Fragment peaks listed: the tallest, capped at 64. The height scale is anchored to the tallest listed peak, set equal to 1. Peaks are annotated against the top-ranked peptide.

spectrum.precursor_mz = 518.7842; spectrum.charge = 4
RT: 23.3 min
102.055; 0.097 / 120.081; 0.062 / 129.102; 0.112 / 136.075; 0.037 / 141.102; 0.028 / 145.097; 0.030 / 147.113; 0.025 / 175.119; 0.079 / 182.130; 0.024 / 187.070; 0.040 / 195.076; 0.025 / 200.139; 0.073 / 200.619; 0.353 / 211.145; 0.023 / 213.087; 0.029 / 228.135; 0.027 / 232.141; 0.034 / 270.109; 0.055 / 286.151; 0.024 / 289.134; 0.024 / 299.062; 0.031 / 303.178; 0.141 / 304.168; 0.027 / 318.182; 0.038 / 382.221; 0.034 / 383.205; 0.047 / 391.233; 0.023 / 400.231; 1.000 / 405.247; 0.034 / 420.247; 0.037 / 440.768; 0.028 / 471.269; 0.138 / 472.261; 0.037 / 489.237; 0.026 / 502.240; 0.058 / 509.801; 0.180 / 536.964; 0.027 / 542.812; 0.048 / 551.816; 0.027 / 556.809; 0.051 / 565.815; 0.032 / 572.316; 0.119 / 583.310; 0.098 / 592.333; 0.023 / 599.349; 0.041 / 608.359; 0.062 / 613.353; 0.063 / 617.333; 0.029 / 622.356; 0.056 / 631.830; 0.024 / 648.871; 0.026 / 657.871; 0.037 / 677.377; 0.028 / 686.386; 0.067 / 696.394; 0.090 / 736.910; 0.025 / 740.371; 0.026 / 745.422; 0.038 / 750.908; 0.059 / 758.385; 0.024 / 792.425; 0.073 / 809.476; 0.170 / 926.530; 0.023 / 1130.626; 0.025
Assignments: 175.119 y1, 232.141 y2, 303.178 y3, 400.231 y4, 200.619 y4++, 471.269 y5, 572.316 y6, 758.385 y8, 926.530 b9, 1130.626 b11, 565.815 b11++, 622.356 b12++, 657.871 b13++, 686.386 b14++, 750.908 b15++, 286.151 y3-NH3, 382.221 y4-H2O, 383.205 y4-NH3, 740.371 y8-H2O, 556.809 b11-H2O++, 613.353 b12-H2O++, 648.871 b13-H2O++, 677.377 b14-H2O++, 792.425 b16-H2O++, 102.055 a1, 187.070 internal GE, 211.145 internal PI, 304.168 internal VGF, 318.182 internal GFI, 120.081 immonium F
Match: ESGSKKPIVGFIAGETAPAGR, firm, 99%
Modified residues: none
Molecular formula: C91H150N26O29
Monoisotopic mass: 2071.1062 Da
Mass error: +0.7 ppm
Matched intensity: 63%
Cleavages seen: 11 of 20
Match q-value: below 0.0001
Protein's organism: Cellulophaga lytica
Order taken from the database: E1-V9, G10-F11

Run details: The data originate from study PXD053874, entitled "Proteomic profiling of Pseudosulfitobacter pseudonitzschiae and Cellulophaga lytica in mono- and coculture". Species in the dataset: Cellulophaga lytica and Pseudosulfitobacter pseudonitzschiae. The digest was prepared with trypsin. These are HCD spectra acquired on Orbitrap Exploris 480.